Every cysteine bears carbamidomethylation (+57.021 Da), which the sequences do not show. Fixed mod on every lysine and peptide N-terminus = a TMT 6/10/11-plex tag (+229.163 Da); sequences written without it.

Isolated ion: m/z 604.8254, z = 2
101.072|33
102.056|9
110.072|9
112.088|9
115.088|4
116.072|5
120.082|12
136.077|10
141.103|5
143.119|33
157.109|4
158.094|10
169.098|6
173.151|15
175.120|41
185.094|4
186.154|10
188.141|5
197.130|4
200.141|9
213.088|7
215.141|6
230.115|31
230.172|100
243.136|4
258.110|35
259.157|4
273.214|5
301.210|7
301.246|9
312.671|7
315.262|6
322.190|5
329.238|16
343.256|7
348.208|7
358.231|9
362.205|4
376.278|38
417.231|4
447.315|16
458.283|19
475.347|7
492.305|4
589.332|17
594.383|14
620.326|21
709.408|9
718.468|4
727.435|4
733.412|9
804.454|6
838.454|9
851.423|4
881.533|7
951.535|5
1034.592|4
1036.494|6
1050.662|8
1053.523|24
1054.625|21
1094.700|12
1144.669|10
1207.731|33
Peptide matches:
#1 QFDLATER (98%)
PTMs: only the fixed ones
Chemical formula: C50[13C]4H86N13[15N]O17
Precursor error: -3.1 ppm
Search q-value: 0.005
Protein: Class I SAM-dependent methyltransferase (H16_A2803, Q0K7Y9)
Cleavage: one end was not made by the enzyme
Matched peaks:
imm. Q: 101.072
imm. E: 102.056
imm. R-NH3: 112.088
imm. F: 120.082
y1-H2O: 157.109
y1-NH3: 158.094
y1: 175.120
y4-NH3++: 230.115
tag ion: 230.172
b1: 358.231
y5: 589.332
b3: 620.326
b4: 733.412
b5: 804.454
y7: 851.423

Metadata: The sample derives from Cupriavidus necator H16. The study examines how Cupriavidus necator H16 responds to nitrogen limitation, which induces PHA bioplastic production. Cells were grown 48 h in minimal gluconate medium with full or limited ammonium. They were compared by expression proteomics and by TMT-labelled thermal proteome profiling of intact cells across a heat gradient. Sample conditions: strain: H16; material: cells. Proteins were digested with trypsin. MS instrument: Q Exactive. These are deconvoluted peaks, so an ion of higher charge, the precursor included, can appear at its 1+ m/z.